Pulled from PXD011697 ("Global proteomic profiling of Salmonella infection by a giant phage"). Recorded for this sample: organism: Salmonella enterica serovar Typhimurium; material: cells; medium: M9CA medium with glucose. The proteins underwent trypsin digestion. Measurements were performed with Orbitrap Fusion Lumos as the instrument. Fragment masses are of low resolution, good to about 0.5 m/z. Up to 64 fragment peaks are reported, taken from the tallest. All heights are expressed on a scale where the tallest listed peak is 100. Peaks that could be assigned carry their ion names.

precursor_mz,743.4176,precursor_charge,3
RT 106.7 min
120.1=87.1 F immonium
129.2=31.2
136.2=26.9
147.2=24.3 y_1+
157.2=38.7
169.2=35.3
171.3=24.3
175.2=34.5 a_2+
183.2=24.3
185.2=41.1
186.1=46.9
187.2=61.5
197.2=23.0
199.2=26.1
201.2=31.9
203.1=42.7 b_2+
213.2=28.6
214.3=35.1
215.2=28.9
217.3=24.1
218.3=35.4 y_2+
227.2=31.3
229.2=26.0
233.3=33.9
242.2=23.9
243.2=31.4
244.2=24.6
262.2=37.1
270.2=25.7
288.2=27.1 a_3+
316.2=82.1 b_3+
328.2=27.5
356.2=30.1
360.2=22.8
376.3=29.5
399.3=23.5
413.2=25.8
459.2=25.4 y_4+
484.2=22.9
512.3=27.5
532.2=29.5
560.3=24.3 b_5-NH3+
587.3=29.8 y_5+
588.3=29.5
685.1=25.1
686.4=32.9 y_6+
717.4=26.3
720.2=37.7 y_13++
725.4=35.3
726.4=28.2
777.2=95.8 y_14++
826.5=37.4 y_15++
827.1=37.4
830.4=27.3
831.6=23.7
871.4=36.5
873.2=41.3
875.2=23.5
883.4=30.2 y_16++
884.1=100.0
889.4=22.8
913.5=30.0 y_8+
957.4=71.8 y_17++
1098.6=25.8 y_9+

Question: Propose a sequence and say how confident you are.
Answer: SDLFNVNAGIVK[+57.0215]NLVQQIAK
How sure: good, 90%

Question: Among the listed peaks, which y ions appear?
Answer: y1, y2, y4, y5, y6, y8, y9, y13, y14, y15, y16 and y17.

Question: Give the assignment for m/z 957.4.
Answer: The signal at m/z 957.4 corresponds to y_17++, namely the last 17 residues (FNVNAGIVKNLVQQIAK), charge 2+.

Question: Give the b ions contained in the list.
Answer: b2 and b3.